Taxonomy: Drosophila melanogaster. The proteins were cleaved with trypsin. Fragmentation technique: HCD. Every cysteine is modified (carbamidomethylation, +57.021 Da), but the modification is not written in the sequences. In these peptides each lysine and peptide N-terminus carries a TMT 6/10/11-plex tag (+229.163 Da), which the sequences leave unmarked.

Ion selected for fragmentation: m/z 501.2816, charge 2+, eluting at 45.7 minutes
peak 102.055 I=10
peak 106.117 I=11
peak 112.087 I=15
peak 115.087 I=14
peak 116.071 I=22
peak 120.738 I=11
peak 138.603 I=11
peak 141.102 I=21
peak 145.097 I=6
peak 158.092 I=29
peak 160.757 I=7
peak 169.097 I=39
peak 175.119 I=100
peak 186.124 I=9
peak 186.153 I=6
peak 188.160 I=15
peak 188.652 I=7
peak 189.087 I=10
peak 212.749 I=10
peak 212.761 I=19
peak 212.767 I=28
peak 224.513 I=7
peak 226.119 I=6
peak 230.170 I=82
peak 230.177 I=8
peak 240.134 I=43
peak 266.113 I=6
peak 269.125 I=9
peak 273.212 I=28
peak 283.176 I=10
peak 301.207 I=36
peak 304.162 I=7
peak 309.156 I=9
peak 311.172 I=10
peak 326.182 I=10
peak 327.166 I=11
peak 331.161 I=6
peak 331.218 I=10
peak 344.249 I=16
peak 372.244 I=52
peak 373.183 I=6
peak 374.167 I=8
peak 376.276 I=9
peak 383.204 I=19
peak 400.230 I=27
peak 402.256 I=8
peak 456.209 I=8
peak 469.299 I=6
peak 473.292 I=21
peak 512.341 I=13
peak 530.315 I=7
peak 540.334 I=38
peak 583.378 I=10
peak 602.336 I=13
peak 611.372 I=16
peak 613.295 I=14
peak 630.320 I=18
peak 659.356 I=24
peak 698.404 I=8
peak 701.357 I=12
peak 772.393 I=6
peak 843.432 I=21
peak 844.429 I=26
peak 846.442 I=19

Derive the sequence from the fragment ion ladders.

The precursor's neutral mass is 1000.549 Da, given m/z 501.2816 and charge 2+.

y series | from C-terminus | start H2O + H+ (19.018):
y1 175.119: +156.101 = R
y2 304.162: +129.043 = E
y ion 630.320: +326.158 = a gap of unknown composition
y ion 701.357: +71.037 = A
Taking the last y ion from MH+ leaves 300.20 = A with the terminal +229.16

Reading from the N-terminal end, the b series starts at a proton (1.007):
b1 301.207: +300.200 = A with the terminal +229.16
b2 372.244: +71.037 = A
b3 469.299: +97.055 = P
b4 540.334: +71.035 = A
b5 611.372: +71.038 = A
b6 698.404: +87.032 = S
Step from the final b ion to the whole peptide (MH+ - H2O): 285.14 = a gap that fits E + R, or V + W (order open)

Match: AAPAASER, calculated mass 1000.550 Da.

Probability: 99%
Matched peaks:
175.119,y1
304.162,y2
630.320,y6
701.357,y7
301.207,b1
372.244,b2
469.299,b3
540.334,b4
611.372,b5
698.404,b6
158.092,y1-NH3
373.183,y3-H2O
374.167,y3-NH3
613.295,y6-NH3
273.212,a1
344.249,a2
512.341,a4
583.378,a5
240.134,APA internal
311.172,APAA internal
327.166,PAAS internal
456.209,PAASE internal
102.055,E immonium
112.087,R-NH3 immonium
230.170,cleaved tag